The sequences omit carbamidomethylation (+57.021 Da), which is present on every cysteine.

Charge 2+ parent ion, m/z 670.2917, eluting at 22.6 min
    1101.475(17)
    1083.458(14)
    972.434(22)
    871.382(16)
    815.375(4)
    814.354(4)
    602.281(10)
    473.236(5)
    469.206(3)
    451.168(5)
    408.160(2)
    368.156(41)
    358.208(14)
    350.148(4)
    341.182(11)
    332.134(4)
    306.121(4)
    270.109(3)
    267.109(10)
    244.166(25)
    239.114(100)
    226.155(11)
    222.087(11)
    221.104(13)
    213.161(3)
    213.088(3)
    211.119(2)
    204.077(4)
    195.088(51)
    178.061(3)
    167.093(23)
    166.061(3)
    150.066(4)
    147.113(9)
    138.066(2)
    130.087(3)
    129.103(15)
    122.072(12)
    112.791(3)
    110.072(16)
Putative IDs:
* THETGPDEDNPK (confidence 0.99)
Mods: none
Formula: C54H82N16O24
Monoisotopic mass: 1338.5688 Da
Error: +0.0 ppm
Cleavages seen: 9 of 11
Source protein: Plexin-A4 (PLXNA4, Q9HCM2)
Position in protein: 83-94
Species: Homo sapiens
Residues the ladder does not order: T1-H2, P6-D7
Ion assignments: y_1 = 147.113 | y_2 = 244.166 | y_3 = 358.208 | y_4 = 473.236 | y_5 = 602.281 | y_7 = 814.354 | y_8 = 871.382 | y_9 = 972.434 | y_10 = 1101.475 | b_2 = 239.114 | b_3 = 368.156 | b_4 = 469.206 | y_1-H2O = 129.103 | y_1-NH3 = 130.087 | y_2-H2O = 226.155 | y_3-NH3 = 341.182 | y_10-H2O = 1083.458 | b_2-H2O = 221.104 | b_3-H2O = 350.148 | a_2 = 211.119 | internal PD = 213.088 | internal HE = 267.109 | internal GPD = 270.109 | H immonium = 110.072

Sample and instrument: organism=Homo sapiens. Fragmented by HCD.